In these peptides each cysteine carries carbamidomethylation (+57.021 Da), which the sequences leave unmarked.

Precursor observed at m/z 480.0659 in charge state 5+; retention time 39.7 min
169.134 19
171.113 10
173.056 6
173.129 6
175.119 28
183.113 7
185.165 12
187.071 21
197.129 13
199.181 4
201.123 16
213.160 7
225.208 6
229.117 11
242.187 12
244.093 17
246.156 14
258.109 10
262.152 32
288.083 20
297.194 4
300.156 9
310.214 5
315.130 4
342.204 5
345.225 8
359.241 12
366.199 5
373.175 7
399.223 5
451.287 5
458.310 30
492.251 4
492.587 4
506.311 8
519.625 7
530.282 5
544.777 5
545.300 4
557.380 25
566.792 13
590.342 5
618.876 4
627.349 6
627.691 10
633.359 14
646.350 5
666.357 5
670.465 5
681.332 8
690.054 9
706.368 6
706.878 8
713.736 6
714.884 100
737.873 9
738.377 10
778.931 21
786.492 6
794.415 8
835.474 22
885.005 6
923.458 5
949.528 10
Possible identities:
- AADAGIEVLKPAKPRDEEFLAR: 99%
Elemental formula: C106H174N30O33 | Theoretical neutral mass: 2395.2860 Da | Intensity explained: 58% | Neutral mass: 2395.293 Da | Stretches of unproven order: A1-D3, G5-I6, A12-K13, P14-E18
Marked peaks: int. GI at 171.113 | y1 at 175.119 | int. VL-28 at 185.165 | int. AD at 187.071 | int. EV-28 at 201.123 | int. VL at 213.160 | int. EV at 229.117 | int. LK at 242.187 | int. DAG at 244.093 | y2 at 246.156 | b3 at 258.109 | int. KPA at 297.194 | int. GIE at 300.156 | int. ADAG at 315.130 | int. IEV at 342.204 | y3 at 359.241 | int. GIEV at 399.223 | y4 at 506.311 | y13(3+) at 519.625 | y9(2+) at 566.792 | y15(3+) at 590.342 | y16(3+) at 633.359 | y11(2+) at 666.357 | y18(3+) at 690.054 | y12-17(2+) at 706.368 | y19(3+) at 713.736 | y12(2+) at 714.884 | y13(2+) at 778.931 | y14(2+) at 835.474 | y15(2+) at 885.005 | y16(2+) at 949.528
Apparently also in the isolation window: GDDLVLVAR, charge 2, m/z 479.27; its peaks: b2 at 173.056 | b3 at 288.083 | y3 at 345.225 | y4 at 458.310 | y5 at 557.380 | y6 at 670.465

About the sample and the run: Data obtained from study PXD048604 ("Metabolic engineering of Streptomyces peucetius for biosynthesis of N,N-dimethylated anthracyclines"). The biological source of the sample is Streptomyces peucetius subsp. caesius. Digestion enzyme: trypsin. Spectra were recorded on Q Exactive HF using HCD fragmentation.